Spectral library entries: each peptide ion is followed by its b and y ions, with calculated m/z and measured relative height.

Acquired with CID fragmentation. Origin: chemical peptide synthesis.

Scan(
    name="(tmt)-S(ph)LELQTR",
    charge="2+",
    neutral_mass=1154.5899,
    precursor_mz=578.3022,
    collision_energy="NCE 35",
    peak_list=[
    (175.119, 110, "y1"),
    (259.158, 70, "y4²⁺"),
    (276.167, 140, "y2"),
    (397.169, 230, "b1"),
    (404.225, 250, "y3"),
    (510.253, 10, "b2"),
    (517.309, 1000, "y4"),
    (639.295, 540, "b3"),
    (646.352, 260, "y5"),
    (752.379, 280, "b4"),
    (759.436, 640, "y6"),
    (880.438, 220, "b5"),
    (981.486, 30, "b6")
]
)

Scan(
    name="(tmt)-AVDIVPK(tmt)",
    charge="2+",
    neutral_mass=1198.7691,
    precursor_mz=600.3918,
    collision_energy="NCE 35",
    peak_list=[
    (301.207, 140, "b1"),
    (376.276, 70, "y1"),
    (400.276, 140, "b2"),
    (400.758, 20, "y5²⁺"),
    (473.328, 1000, "y2"),
    (515.303, 760, "b3"),
    (572.397, 210, "y3"),
    (628.387, 260, "b4"),
    (685.481, 370, "y4"),
    (727.455, 520, "b5"),
    (800.508, 140, "y5"),
    (899.576, 100, "y6")
]
)

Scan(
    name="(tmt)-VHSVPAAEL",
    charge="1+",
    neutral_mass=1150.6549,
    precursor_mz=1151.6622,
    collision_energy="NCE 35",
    peak_list=[
    (329.239, 70, "b1"),
    (466.298, 240, "b2"),
    (500.271, 100, "y5"),
    (553.330, 450, "b3"),
    (599.340, 20, "y6"),
    (652.398, 1000, "b4"),
    (749.451, 20, "b5"),
    (820.488, 90, "b6"),
    (823.431, 120, "y8"),
    (891.525, 120, "b7"),
    (1020.568, 140, "b8")
]
)

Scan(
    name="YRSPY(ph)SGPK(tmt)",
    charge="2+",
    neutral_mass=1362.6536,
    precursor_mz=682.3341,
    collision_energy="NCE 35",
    peak_list=[
    (320.172, 230, "b2"),
    (376.276, 20, "y1"),
    (407.204, 360, "b3"),
    (473.328, 80, "y2"),
    (479.236, 50, "y6²⁺"),
    (522.752, 10, "y7²⁺"),
    (530.350, 60, "y3"),
    (600.802, 30, "y8²⁺"),
    (617.382, 60, "y4"),
    (834.318, 10, "b6"),
    (860.412, 50, "y5"),
    (891.340, 30, "b7"),
    (957.464, 1000, "y6"),
    (1044.496, 220, "y7")
]
)

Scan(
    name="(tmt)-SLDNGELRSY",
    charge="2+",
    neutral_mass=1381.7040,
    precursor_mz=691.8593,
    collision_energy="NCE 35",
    peak_list=[
    (269.113, 20, "y2"),
    (317.202, 60, "b1"),
    (425.214, 20, "y3"),
    (430.286, 80, "b2"),
    (538.298, 560, "y4"),
    (545.313, 990, "b3"),
    (557.806, 240, "b8²⁺"),
    (601.322, 210, "b9²⁺"),
    (659.356, 260, "b4"),
    (667.341, 30, "y5"),
    (716.378, 50, "b5"),
    (724.362, 40, "y6"),
    (838.405, 1000, "y7"),
    (845.420, 640, "b6"),
    (953.432, 80, "y8"),
    (958.504, 90, "b7"),
    (1066.516, 60, "y9")
]
)

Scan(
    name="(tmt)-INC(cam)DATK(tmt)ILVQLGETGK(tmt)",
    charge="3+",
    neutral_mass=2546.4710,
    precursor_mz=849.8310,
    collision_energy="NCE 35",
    peak_list=[
    (343.254, 91, "b1"),
    (376.276, 182, "y1"),
    (433.297, 182, "y2"),
    (534.345, 182, "y3"),
    (631.352, 273, "b7²⁺"),
    (663.387, 182, "y4"),
    (687.894, 455, "b8²⁺"),
    (720.409, 636, "y5"),
    (732.355, 273, "b4"),
    (744.436, 1000, "b9²⁺"),
    (793.971, 818, "b10²⁺"),
    (803.392, 182, "b5"),
    (822.527, 455, "y11²⁺"),
    (833.493, 364, "y6"),
    (858.000, 727, "b11²⁺"),
    (908.569, 545, "y13²⁺"),
    (914.542, 818, "b12²⁺"),
    (943.053, 182, "b13²⁺"),
    (961.552, 273, "y7"),
    (1007.574, 364, "b14²⁺"),
    (1058.098, 91, "b15²⁺"),
    (1060.620, 273, "y8"),
    (1103.119, 364, "y16²⁺"),
    (1173.704, 182, "y9")
]
)

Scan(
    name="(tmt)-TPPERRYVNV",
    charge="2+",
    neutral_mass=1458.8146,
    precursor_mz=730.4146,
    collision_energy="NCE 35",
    peak_list=[
    (331.218, 160, "b1"),
    (403.735, 10, "y6²⁺"),
    (483.788, 60, "b6²⁺"),
    (565.309, 260, "y9²⁺"),
    (614.854, 60, "b8²⁺"),
    (650.362, 170, "y5"),
    (654.366, 330, "b4"),
    (671.875, 1000, "b9²⁺"),
    (806.463, 320, "y6"),
    (810.467, 20, "b5"),
    (1129.611, 100, "y9")
]
)

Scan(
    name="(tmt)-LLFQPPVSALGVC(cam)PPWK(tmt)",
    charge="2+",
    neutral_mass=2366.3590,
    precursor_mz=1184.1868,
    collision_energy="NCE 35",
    peak_list=[
    (343.254, 70, "b1"),
    (376.276, 60, "y1"),
    (456.338, 210, "b2"),
    (562.355, 50, "y2"),
    (603.407, 300, "b3"),
    (659.408, 150, "y3"),
    (721.905, 30, "y11²⁺"),
    (731.465, 940, "b4"),
    (756.461, 880, "y4"),
    (818.958, 230, "y13²⁺"),
    (828.518, 40, "b5"),
    (916.491, 430, "y5"),
    (1015.560, 50, "y6"),
    (1024.639, 100, "b7"),
    (1072.581, 250, "y7"),
    (1111.671, 90, "b8"),
    (1185.665, 20, "y8"),
    (1256.702, 90, "y9"),
    (1295.792, 130, "b10"),
    (1343.734, 140, "y10"),
    (1352.814, 70, "b11"),
    (1442.803, 10, "y11"),
    (1451.882, 210, "b12"),
    (1539.855, 120, "y12"),
    (1611.913, 270, "b13"),
    (1636.908, 1000, "y13"),
    (1764.967, 50, "y14"),
    (1912.035, 50, "y15"),
    (1992.098, 20, "b16")
]
)